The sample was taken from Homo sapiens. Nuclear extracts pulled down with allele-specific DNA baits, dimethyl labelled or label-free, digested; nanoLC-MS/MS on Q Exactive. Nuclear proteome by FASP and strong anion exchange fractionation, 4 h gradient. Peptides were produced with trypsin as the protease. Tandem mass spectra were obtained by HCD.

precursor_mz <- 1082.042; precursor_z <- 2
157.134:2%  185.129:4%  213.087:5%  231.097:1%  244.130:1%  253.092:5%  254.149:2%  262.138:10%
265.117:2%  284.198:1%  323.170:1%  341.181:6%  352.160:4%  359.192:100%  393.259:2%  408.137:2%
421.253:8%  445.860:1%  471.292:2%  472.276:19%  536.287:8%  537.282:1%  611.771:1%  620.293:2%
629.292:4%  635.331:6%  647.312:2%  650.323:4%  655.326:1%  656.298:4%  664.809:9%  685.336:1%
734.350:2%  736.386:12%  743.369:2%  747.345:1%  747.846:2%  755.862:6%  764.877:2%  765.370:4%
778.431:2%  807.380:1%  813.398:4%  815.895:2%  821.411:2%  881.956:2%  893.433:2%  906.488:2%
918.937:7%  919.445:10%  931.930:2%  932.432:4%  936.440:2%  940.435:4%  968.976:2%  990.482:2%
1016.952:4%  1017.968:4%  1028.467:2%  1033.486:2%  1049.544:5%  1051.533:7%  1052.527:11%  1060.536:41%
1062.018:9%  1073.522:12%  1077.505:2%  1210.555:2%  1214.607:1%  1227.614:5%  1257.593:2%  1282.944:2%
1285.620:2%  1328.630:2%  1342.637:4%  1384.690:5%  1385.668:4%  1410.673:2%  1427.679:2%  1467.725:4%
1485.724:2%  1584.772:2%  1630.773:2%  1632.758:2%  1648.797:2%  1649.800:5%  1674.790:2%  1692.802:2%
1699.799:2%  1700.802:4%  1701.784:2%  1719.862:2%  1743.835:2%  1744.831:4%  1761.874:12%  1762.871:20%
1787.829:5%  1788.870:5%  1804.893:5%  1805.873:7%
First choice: [+43.0058]-AIVHDNKDGTYAVTYIPDK (0.70) or AIVHDNK[+43.0058]DGTYAVTYIPDK (0.25)
The site of the modification is ambiguous.
Protein match: Filamin-B (FLNB, O75369); Location: 1566-1584; Measured neutral mass: 2162.069 Da
What each peak is under the best match: y2+ = 262.138; y3+ = 359.192; y4+ = 472.276; y5+ = 635.331; y6+ = 736.386; y8+ = 906.488; y11+ = 1227.614; y12+ = 1342.637; y14+ = 1584.772; y15+ = 1699.799; y16++ = 918.937; b7+ = 821.411; b8+ = 936.440; b11+ = 1257.593; b11++ = 629.292; b12+ = 1328.630; b12++ = 664.809; b13+ = 1427.679; b14++ = 764.877; b16+ = 1804.893; y2-H2O+ = 244.130; y3-H2O+ = 341.181; y9-H2O+ = 1051.533; y9-NH3+ = 1052.527; b8-NH3+ = 919.445; b10-NH3+ = 1077.505; b11-H2O++ = 620.293; b12-NH3++ = 656.298; b13-NH3+ = 1410.673; b14-H2O++ = 755.862; b15-NH3+ = 1674.790; b16-NH3+ = 1787.829; p-NH3++ = 1073.522; internal-PD = 213.087; internal-HD = 253.092; internal-TY = 265.117; internal-VHD = 352.160; y15+ iso1 = 1700.802